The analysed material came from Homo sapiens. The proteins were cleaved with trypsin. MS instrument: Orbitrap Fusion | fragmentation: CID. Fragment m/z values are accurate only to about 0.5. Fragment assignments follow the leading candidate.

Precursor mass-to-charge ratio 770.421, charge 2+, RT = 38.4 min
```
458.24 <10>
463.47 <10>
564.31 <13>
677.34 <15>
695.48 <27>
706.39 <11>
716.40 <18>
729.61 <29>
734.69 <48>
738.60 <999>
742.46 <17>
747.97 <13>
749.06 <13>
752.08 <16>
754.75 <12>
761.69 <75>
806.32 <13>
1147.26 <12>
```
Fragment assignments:
m/z 564.31: y3
Proposed peptides: {"(tmt)-VEM(ox)EELTSK(tmt)": "90%"}
PTMs: a TMT 6/10/11-plex tag on the N-terminus, oxidation on M3 and a TMT 6/10/11-plex tag on K9
Calculated monoisotopic mass: 1538.8268 Da
Explained intensity: 1%
Bonds covered: 1 of 8
Species: Homo sapiens
Order not fixed by the main ion series: V1-L6, T7-K9